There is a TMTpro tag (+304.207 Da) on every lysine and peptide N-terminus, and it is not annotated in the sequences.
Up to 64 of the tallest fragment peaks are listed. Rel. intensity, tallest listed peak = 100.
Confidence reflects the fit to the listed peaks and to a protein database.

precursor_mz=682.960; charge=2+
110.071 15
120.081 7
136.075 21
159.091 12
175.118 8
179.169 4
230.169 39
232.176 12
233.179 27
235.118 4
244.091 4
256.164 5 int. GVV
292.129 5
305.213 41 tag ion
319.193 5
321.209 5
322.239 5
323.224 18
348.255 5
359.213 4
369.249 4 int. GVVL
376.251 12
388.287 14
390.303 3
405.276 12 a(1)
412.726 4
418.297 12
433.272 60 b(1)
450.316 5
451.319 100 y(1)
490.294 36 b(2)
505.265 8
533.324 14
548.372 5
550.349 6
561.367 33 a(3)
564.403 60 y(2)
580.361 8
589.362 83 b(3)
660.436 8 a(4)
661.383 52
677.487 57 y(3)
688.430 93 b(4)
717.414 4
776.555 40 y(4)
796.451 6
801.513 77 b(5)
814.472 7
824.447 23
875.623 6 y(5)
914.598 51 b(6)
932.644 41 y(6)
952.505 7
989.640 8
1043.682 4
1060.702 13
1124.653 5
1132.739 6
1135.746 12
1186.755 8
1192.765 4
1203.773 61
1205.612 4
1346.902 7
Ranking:
- QGVVLLK | 99%
Molecular formula: C51[13C]14H115N11[15N]4O15 | Share of listed intensity explained: 61% | Protein match: Caspase-1 (Casp1, P29452) | Residues: 289-295 | Precursor neutral mass: 1363.905 Da | Order taken from the database: none

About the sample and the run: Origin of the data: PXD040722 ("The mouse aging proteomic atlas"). Sample organism: Mus musculus. The sample: strain: C57BL/6J; genotype: wild type; mixed in run: ages 6, 15, 24 and 30 months. Protease used: trypsin. Note that the instrument was Orbitrap Fusion Lumos.